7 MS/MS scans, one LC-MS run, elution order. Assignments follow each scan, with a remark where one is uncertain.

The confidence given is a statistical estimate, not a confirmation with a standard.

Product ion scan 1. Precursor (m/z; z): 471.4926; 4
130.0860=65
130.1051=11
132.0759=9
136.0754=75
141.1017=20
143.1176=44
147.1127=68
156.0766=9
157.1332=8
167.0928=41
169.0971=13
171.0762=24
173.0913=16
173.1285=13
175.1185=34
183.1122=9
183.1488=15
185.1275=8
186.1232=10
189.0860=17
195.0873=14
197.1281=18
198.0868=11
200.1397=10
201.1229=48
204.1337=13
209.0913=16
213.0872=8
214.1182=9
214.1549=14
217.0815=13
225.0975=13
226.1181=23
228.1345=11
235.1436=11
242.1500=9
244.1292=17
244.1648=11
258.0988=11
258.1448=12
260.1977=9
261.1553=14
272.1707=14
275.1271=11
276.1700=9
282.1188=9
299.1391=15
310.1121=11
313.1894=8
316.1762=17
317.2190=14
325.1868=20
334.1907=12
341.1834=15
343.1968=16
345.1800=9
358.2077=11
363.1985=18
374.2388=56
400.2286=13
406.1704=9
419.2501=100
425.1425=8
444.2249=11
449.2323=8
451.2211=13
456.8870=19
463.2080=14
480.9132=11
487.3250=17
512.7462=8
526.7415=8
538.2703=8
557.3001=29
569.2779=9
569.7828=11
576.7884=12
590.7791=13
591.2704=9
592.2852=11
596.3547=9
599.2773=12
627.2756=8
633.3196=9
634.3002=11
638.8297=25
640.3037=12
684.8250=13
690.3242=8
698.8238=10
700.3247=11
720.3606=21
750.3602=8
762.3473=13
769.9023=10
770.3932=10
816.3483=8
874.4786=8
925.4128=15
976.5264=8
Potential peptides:
1) TDKVYYHHTGH[+57.0215]IGGIK | 0.35
2) TDKVYYHH[+57.0215]TGHIGGIK | 0.30
3) TDKVYYH[+57.0215]HTGHIGGIK | 0.05
4) another sequence or form | 0.30
Too few site-determining ions to place the modification firmly.
Explained peaks (best match): {"y(1)-NH3": 130.0860, "imm Y": 136.0754, "y(1)": 147.1127, "b(3)^2+": 173.0913, "a(2)": 189.0860, "b(2)": 217.0815, "int. IGG": 228.1345, "y(5)^2+": 244.1648, "y(2)": 260.1977, "y(3)": 317.2190, "int. DKV": 343.1968, "b(3)": 345.1800, "y(4)": 374.2388, "y(5)": 487.3250, "y(10)^2+": 557.3001, "y(11)^2+": 638.8297, "b(11)^2+": 698.8238, "y(12)^2+": 720.3606, "y(13)^2+": 769.9023, "y(9)": 976.5264}

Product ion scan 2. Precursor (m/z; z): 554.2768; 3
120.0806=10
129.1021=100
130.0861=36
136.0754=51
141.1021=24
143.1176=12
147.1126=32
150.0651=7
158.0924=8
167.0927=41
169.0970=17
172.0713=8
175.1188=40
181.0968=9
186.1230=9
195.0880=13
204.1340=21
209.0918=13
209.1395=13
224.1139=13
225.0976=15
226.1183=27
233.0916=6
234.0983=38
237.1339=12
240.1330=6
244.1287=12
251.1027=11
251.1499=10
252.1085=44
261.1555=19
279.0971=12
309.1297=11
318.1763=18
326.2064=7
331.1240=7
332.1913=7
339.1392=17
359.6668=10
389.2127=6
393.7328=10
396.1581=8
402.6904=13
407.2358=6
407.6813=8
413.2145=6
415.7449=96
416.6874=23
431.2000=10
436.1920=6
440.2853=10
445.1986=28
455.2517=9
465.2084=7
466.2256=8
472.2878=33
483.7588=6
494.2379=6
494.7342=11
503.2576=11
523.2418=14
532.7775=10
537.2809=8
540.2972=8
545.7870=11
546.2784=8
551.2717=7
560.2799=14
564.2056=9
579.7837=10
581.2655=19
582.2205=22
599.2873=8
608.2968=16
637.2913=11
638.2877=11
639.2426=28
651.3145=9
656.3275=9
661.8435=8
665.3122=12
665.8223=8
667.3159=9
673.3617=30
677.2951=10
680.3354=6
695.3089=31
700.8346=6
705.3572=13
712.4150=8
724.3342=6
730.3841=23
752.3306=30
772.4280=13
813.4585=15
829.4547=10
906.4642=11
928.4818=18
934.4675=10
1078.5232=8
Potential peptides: unassigned

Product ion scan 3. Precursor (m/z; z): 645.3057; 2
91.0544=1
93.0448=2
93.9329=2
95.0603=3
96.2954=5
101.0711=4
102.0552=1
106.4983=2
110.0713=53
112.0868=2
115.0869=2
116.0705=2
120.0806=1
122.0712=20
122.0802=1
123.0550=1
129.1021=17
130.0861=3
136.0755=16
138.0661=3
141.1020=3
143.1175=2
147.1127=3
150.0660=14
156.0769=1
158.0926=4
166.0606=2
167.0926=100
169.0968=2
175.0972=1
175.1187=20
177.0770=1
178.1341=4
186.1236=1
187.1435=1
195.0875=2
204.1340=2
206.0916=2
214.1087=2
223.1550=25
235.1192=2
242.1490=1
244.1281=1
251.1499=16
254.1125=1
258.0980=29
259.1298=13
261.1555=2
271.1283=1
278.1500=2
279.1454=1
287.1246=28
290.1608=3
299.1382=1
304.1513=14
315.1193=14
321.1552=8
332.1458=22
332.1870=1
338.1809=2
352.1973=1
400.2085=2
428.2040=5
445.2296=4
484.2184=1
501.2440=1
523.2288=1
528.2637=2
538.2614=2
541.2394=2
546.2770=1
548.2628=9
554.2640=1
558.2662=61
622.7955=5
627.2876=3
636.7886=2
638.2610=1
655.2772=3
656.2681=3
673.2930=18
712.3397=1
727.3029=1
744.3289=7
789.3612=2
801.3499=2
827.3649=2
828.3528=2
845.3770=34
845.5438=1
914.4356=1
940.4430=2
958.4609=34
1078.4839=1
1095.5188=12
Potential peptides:
1) [+57.0215]-HHITADGYYR | 0.85
2) another sequence or form | 0.15
Explained peaks: {"imm H": 110.0713, "imm R-NH3": 112.0868, "imm Y": 136.0755, "y(1)-NH3": 158.0926, "a(1)": 167.0926, "y(1)": 175.1187, "b(1)": 195.0875, "int. HI-CO": 223.1550, "int. HI": 251.1499, "a(2)": 304.1513, "y(2)-NH3": 321.1552, "b(2)": 332.1458, "y(2)": 338.1809, "int. HIT": 352.1973, "b(3)": 445.2296, "y(3)-NH3": 484.2184, "y(3)": 501.2440, "b(4)-H2O": 528.2637, "y(4)-NH3": 541.2394, "b(4)": 546.2770, "y(9)^2+": 548.2628, "y(4)": 558.2662, "precursor-NH3^2+": 636.7886, "y(5)-H2O": 655.2772, "y(5)-NH3": 656.2681, "y(5)": 673.2930, "y(6)-NH3": 727.3029, "y(6)": 744.3289, "b(7)": 789.3612, "y(7)-H2O": 827.3649, "y(7)-NH3": 828.3528, "y(7)": 845.3770, "y(8)-H2O": 940.4430, "y(8)": 958.4609, "y(9)-NH3": 1078.4839, "y(9)": 1095.5188}

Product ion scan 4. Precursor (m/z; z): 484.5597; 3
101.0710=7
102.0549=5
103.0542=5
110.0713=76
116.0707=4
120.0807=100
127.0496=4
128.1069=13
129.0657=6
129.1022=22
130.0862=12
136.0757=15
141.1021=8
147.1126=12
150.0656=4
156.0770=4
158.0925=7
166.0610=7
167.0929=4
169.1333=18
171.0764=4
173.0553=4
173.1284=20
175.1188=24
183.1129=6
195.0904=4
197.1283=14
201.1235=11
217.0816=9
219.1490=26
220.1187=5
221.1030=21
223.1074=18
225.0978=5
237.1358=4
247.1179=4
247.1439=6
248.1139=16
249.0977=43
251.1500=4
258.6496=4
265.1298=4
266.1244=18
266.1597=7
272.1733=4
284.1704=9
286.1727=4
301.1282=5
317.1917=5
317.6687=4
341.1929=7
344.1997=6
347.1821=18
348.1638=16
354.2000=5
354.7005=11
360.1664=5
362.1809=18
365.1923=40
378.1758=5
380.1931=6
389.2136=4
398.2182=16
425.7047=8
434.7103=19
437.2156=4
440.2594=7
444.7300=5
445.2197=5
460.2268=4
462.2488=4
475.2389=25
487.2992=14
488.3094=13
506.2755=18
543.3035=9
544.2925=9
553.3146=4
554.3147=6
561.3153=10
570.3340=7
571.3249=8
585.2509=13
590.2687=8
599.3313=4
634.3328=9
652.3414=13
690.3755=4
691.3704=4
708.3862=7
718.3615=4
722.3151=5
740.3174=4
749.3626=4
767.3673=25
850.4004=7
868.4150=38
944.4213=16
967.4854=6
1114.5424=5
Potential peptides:
1) AGEIHPAADN[+0.9840]NWR | 0.35
2) another sequence or form | 0.65
Explained peaks: {"a(2)": 101.0710, "imm E": 102.0549, "imm H": 110.0713, "b(2)": 129.0657, "y(1)-NH3": 158.0925, "y(1)": 175.1188, "y(3)": 475.2389, "y(4)": 590.2687, "y(8)": 944.4213}

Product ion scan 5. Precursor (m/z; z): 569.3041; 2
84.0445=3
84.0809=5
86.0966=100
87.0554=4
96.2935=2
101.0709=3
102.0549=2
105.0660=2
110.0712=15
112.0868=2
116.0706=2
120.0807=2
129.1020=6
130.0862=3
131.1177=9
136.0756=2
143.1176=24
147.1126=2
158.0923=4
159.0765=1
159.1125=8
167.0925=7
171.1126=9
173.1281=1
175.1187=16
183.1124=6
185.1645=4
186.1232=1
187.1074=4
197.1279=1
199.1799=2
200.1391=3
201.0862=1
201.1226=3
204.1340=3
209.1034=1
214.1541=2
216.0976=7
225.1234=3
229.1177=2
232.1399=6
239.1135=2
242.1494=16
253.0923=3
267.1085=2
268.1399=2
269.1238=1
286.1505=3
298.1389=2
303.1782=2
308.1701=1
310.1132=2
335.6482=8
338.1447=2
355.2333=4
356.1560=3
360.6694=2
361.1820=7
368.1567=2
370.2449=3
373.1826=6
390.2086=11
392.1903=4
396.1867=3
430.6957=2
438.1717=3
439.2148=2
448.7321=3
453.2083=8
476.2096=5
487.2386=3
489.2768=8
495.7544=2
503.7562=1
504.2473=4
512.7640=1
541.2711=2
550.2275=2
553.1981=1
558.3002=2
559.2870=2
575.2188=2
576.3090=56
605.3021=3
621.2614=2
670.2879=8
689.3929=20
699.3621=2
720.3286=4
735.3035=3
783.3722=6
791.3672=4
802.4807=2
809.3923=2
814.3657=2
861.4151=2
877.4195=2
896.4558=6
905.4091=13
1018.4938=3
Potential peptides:
1) LQLLH[+57.0215]DEGR | 0.75
2) another sequence or form | 0.25
Explained peaks: {"imm E-H2O": 84.0445, "imm L/I": 86.0966, "imm Q": 101.0709, "imm E": 102.0549, "imm H": 110.0712, "imm R-NH3": 112.0868, "y(1)-NH3": 158.0923, "y(1)": 175.1187, "a(2)": 214.1541, "b(2)-NH3": 225.1234, "y(2)": 232.1399, "b(2)": 242.1494, "y(5)^2+": 335.6482, "b(3)": 355.2333, "y(3)": 361.1820, "y(6)^2+": 392.1903, "y(7)^2+": 448.7321, "y(4)": 476.2096, "y(8)-H2O^2+": 503.7562, "y(8)-NH3^2+": 504.2473, "y(8)^2+": 512.7640, "y(5)": 670.2879, "y(6)": 783.3722, "y(7)": 896.4558}

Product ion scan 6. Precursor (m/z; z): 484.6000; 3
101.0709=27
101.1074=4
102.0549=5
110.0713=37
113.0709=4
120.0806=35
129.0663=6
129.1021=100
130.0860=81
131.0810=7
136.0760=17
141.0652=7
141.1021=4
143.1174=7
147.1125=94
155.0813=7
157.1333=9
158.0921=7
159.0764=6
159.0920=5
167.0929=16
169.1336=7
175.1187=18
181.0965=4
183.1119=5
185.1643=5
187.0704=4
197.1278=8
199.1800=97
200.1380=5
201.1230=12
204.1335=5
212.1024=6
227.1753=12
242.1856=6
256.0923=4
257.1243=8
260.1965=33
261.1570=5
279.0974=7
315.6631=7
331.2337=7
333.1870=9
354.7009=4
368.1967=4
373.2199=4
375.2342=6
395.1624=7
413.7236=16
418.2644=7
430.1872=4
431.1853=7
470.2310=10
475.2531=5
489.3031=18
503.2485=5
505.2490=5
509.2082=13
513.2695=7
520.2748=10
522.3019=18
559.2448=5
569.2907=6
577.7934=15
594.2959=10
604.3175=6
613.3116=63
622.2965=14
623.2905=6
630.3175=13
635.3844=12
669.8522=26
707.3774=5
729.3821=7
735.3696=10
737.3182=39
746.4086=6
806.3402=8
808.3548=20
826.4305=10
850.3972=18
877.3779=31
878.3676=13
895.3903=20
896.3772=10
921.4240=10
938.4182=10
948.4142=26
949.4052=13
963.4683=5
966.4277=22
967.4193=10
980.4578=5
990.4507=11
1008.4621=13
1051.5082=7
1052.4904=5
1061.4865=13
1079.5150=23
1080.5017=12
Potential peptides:
1) LLAEH[+57.0215]NLDASAIK | 0.70
2) another sequence or form | 0.30
Explained peaks: {"imm K": 101.1074, "imm E": 102.0549, "imm H": 110.0713, "y(1)-H2O": 129.1021, "y(1)-NH3": 130.0860, "y(1)": 147.1125, "a(2)": 199.1800, "y(4)-NH3^2+": 201.1230, "b(2)": 227.1753, "y(2)-H2O": 242.1856, "y(2)": 260.1965, "y(3)": 331.2337, "b(6)^2+": 368.1967, "y(4)": 418.2644, "y(5)": 489.3031, "int. AEH[+57.0215]N": 509.2082, "y(9)^2+": 513.2695, "y(10)^2+": 577.7934, "y(11)^2+": 613.3116, "y(12)^2+": 669.8522}

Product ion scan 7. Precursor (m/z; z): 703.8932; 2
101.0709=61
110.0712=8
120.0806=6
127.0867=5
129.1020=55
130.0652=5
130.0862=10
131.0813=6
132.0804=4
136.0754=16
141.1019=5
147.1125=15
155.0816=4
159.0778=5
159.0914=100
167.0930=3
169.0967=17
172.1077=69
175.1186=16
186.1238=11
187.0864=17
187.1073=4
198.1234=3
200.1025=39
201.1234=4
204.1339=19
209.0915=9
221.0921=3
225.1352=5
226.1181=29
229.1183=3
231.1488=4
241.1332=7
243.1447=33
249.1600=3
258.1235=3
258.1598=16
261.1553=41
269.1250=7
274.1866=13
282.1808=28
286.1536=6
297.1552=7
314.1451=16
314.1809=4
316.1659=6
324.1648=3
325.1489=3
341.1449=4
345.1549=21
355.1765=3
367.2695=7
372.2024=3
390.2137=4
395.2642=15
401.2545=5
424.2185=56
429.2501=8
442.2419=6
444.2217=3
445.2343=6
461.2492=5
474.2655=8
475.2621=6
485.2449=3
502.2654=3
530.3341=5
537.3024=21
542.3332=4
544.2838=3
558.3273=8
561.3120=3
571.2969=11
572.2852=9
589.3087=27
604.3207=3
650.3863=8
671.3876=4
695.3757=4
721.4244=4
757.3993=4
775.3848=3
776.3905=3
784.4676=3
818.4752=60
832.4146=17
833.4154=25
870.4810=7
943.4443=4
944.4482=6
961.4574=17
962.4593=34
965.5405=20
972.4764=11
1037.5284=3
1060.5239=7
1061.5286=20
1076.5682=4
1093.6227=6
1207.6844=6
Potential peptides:
1) [+57.0215]-AANKFPAIIYGGK | 0.75
2) another sequence or form | 0.25
Explained peaks: {"a(1)": 101.0709, "imm F": 120.0806, "y(1)-H2O": 129.1020, "y(1)-NH3": 130.0862, "imm Y": 136.0754, "int. PA-CO": 141.1019, "y(1)": 147.1125, "int. PA": 169.0967, "a(2)": 172.1077, "y(2)-H2O": 186.1238, "y(2)-NH3": 187.1073, "b(2)": 200.1025, "y(2)": 204.1339, "int. YG": 221.0921, "y(3)-H2O": 243.1447, "y(3)": 261.1553, "int. PAI": 282.1808, "a(3)": 286.1536, "b(3)": 314.1451, "int. ANK": 314.1809, "int. FPA": 316.1659, "int. NKF": 390.2137, "int. PAII": 395.2642, "y(4)": 424.2185, "int. FPAI": 429.2501, "b(4)": 442.2419, "int. ANKF": 461.2492, "y(5)": 537.3024, "int. PAIIY": 558.3273, "a(5)": 561.3120, "b(5)-H2O": 571.2969, "b(5)-NH3": 572.2852, "b(5)": 589.3087, "y(6)": 650.3863, "precursor-NH3^2+": 695.3757, "y(7)": 721.4244, "b(7)": 757.3993, "y(8)": 818.4752, "b(8)": 870.4810, "y(9)": 965.5405, "y(11)": 1207.6844}

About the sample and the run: The sample was obtained from Escherichia coli. Protein cleavage by trypsin. Spectra were recorded on Q Exactive using HCD fragmentation.